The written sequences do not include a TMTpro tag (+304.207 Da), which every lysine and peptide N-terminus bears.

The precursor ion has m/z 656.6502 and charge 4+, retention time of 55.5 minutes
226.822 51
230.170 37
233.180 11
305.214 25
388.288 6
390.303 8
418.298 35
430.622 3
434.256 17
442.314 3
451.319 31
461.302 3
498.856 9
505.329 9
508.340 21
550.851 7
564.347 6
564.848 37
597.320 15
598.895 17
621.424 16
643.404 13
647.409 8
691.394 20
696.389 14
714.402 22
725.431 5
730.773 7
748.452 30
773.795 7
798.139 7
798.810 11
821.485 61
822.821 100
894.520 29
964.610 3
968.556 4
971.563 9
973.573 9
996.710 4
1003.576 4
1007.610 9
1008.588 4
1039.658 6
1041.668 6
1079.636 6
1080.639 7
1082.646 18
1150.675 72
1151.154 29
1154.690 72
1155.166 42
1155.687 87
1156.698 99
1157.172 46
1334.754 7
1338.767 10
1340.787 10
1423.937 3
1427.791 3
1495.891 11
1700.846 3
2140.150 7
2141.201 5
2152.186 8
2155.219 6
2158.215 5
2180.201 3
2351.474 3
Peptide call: EYVKPSDAELKK (0.99)
Modified residues: only the fixed ones
Calculated monoisotopic mass: 2622.5739 Da
Matched intensity: 20%
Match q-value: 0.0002
Species: Bdellovibrio bacteriovorus
Order not shown by the fragments: P5-D7, A8-E9
Fragment annotation: b4(2+) at 564.85 | y1 at 451.32 | y8(2+) at 748.45 | tag ion at 305.21 | b7(2+) at 714.40 | b1 at 434.26 | y5(2+) at 598.90 | b2 at 597.32 | b3 at 696.39 | y9(3+) at 643.40 | y8 at 1495.89 | y3(2+) at 498.86 | y6-H2O(2+) at 647.41 | y3 at 996.71 | y2(2+) at 442.31 | y9(2+) at 964.61 | b7 at 1427.79

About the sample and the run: Sample source (organism): Bdellovibrio bacteriovorus HD100. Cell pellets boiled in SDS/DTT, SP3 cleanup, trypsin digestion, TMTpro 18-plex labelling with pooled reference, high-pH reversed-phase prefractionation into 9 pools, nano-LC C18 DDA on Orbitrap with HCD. Experimental condition: strain: HD100 and K-12 MG1655; material: cell pellet; genotype: wild type; medium: Ca/HEPES buffer. Proteins were digested with trypsin. Spectrometer: Orbitrap Fusion Lumos.